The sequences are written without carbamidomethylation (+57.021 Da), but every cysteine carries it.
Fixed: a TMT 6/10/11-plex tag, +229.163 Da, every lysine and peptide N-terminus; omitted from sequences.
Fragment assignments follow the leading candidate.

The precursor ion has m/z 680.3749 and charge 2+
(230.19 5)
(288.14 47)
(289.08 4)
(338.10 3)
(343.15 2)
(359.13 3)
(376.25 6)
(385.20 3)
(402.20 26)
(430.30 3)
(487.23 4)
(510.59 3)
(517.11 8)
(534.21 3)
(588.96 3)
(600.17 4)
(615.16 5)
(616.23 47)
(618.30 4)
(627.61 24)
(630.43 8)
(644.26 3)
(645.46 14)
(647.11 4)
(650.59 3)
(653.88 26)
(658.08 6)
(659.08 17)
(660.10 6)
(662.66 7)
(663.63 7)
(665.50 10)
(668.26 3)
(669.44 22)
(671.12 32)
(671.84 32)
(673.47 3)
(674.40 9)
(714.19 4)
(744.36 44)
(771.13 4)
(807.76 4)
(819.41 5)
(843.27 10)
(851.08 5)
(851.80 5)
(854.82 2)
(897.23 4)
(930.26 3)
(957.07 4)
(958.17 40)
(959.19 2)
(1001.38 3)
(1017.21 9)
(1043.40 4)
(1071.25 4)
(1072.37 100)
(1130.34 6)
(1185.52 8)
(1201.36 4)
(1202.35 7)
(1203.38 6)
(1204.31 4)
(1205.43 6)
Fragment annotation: y3 402.20, y4 517.11, b3 487.23, b4 615.16, b5 714.19, b6 843.27, b7 958.17, b9 1185.52, prec-H2O++ 671.12, b7 iso1 959.19
Putative peptide: SGLQVEDLNR [confident, 98%]
Modifications: only the fixed ones; Explained intensity: 20%; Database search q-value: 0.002; Protein's organism: Mus musculus; Observed mass: 1358.735 Da; Order taken from the database: S1-L3, L8-N9

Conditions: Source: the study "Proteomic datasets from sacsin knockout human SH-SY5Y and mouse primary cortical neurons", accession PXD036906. Sample from Mus musculus. The digest was prepared with trypsin. The data were collected using CID fragmentation. The fragment scans are low resolution (about ±0.5 m/z).